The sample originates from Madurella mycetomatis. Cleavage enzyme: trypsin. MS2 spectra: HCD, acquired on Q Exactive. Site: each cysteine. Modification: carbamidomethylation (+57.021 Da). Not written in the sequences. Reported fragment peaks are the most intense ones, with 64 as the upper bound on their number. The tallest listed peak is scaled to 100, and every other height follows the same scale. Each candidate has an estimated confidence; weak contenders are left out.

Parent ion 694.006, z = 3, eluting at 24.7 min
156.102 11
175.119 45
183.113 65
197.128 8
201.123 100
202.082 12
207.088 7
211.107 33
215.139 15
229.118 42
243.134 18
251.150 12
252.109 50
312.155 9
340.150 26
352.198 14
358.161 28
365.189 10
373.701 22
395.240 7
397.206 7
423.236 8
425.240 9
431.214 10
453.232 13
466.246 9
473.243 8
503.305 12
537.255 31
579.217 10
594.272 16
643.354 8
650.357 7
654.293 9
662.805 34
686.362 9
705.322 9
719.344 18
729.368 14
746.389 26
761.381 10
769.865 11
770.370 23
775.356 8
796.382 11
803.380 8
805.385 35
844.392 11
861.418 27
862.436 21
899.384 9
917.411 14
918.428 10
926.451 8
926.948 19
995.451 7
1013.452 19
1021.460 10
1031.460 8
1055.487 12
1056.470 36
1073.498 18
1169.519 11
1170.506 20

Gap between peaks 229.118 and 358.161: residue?
The spacing of 129.043 matches glutamate (E), whose residue mass is 129.043.

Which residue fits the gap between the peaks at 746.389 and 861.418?
Peak-to-peak difference 115.029; matches aspartate (D), residue mass 115.027.

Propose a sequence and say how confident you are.
EVELATLHNPDDNEATRR - very strong

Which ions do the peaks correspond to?
175.12 y1
197.13 internal TL-H2O
201.12 a2
211.11 b2-H2O
215.14 internal TL
229.12 b2
243.13 internal EL
251.15 internal LH
252.11 internal HN
340.15 b3-H2O
352.20 internal TLH
358.16 b3
365.19 y6-NH3++
373.70 y6++
423.24 internal ATLH
431.21 y7++
453.23 b4-H2O
503.31 y4
537.26 y9++
594.27 y10++
654.29 y11-NH3++
662.81 y11++
719.34 y12++
729.37 y6-NH3
746.39 y6
769.87 y13++
796.38 y14-H2O++
805.39 y14++
844.39 y7-NH3
861.42 y7
926.45 y16++
1055.49 y9-H2O
1056.47 y9-NH3
1073.50 y9
1169.52 y10-H2O
1170.51 y10-NH3